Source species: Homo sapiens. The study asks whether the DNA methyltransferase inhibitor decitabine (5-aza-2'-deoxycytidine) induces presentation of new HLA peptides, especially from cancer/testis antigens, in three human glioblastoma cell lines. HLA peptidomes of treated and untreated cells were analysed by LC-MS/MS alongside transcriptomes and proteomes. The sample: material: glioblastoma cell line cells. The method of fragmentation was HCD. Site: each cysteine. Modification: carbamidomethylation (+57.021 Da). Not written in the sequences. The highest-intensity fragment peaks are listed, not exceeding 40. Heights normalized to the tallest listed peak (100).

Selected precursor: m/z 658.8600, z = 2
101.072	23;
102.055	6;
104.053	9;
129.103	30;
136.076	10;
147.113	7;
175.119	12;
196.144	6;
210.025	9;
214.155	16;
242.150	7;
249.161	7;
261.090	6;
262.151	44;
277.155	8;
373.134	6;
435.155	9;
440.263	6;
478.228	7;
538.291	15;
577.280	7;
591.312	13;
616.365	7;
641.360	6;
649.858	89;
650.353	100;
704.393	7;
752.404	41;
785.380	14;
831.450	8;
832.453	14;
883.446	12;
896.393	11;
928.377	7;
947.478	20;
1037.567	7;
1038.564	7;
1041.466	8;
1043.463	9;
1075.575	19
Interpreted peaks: {"175.119": "y1 +R", "262.151": "y2 +S", "478.228": "y4 +TD", "591.312": "y5 +L", "704.393": "y6 +I", "832.453": "y7 +Q", "947.478": "y8 +D", "1075.575": "y9 +K", "538.291": "y9(2+)", "242.150": "b2 +QI", "1037.567": "b9-H2O", "101.072": "a1", "214.155": "a2", "649.858": "precursor-H2O(2+)", "650.353": "precursor-NH3(2+)", "1038.564": "b9-H2O iso1"}
Peptide matches: {"QIKDQILTDSR": "90%"}
Modifications: none
Molecular formula: C55H97N17O20
Calculated monoisotopic mass: 1315.7096 Da
Precursor mass error: -3.1 ppm
Backbone bonds with an ion: 8 of 10
Protein match: WASH complex subunit 5 (WASHC5, Q12768)
Observed mass: 1315.705 Da
Stretches of unproven order: Q1-I2, T8-D9